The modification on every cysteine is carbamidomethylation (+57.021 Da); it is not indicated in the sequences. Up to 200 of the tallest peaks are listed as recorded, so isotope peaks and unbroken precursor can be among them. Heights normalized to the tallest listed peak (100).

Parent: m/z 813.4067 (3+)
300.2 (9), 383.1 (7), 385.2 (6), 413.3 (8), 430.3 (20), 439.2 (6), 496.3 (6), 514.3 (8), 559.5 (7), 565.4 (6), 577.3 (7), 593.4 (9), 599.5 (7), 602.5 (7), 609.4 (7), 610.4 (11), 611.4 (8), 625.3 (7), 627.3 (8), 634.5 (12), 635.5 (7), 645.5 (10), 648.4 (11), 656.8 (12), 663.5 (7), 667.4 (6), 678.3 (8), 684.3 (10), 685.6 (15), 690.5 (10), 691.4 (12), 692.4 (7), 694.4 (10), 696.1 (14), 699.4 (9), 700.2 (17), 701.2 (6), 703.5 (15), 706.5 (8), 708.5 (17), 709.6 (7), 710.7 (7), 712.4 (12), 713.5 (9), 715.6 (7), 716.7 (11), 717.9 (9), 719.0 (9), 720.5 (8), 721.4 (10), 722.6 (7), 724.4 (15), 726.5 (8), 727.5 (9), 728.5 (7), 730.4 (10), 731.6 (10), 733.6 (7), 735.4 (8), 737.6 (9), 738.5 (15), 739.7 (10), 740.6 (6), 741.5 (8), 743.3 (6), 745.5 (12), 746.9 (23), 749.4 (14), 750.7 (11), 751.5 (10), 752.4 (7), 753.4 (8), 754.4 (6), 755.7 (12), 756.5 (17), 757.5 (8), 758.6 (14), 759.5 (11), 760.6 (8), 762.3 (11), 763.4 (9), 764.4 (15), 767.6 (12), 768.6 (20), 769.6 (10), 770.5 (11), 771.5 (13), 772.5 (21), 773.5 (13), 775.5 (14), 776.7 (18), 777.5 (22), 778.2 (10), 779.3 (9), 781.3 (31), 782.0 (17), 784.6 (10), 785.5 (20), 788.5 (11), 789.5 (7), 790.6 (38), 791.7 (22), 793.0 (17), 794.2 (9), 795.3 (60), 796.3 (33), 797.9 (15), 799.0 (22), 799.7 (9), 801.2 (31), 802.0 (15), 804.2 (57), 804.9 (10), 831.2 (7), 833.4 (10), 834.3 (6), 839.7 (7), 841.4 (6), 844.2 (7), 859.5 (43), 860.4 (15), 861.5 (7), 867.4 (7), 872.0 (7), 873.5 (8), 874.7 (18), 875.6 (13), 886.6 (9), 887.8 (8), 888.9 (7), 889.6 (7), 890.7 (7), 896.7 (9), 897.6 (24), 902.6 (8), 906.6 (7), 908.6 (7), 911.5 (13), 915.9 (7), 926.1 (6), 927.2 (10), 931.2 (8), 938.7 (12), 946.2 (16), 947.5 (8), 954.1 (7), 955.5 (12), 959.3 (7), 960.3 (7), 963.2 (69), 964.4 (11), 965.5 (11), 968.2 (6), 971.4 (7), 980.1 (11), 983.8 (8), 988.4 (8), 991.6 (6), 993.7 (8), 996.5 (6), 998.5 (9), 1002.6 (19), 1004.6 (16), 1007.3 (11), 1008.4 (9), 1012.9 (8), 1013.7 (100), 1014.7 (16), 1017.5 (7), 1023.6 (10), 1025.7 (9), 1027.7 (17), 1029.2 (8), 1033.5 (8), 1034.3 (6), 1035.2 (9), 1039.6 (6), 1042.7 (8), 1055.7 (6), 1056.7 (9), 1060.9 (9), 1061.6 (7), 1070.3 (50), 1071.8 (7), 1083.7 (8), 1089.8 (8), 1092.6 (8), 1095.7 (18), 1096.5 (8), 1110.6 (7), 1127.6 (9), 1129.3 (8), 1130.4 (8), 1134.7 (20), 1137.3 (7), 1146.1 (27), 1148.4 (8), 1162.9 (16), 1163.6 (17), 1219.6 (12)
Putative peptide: LGELTMQLHPVADSSPAGAKWTE
Conf.: 99%
Also possible: n/a
Mods: none
Molecular formula: C107H168N28O35S
Calculated monoisotopic mass: 2437.1948 Da
Mass error: +1.4 ppm
Share of listed intensity explained: 25%
Cleavages seen: 17 of 22
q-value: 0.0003
Neutral mass: 2437.198 Da
Peptide ends: one end was not made by the enzyme
Peak annotations:
| m/z | ion |
|---|---|
| 300.2 | b3 |
| 413.3 | b4 |
| 514.3 | b5 |
| 610.4 | y12++ or b11++ |
| 691.4 | y6 |
| 692.4 | y6 13C |
| 703.5 | b13++ |
| 708.5 | y14++ |
| 746.9 | b14++ |
| 762.3 | y7 |
| 790.6 | b15++ |
| 833.4 | y16++ |
| 859.5 | y8 |
| 860.4 | y8 13C |
| 874.7 | b17++ |
| 886.6 | b8 |
| 897.6 | y17++ |
| 938.7 | b19++ |
| 963.2 | y18++ |
| 1002.6 | b20++ |
| 1013.7 | y19++ |
| 1023.6 | b9 |
| 1033.5 | y10 |
| 1070.3 | y20++ |
| 1095.7 | b21++ |
| 1134.7 | y21++ |
| 1146.1 | b22++ |
| 1219.6 | y12 or b11 |

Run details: Synthetic tryptic peptide pools, 1 h LC gradient, Orbitrap Fusion Lumos, DDA with HCD, ion trap CID, ETD fragmentation methods. Sample details: run type: standard; material: synthetic tryptic peptide pool. Precursors were fragmented using CID. Expect fragment mass errors of up to 0.5 m/z. The sample consists of synthetic peptides.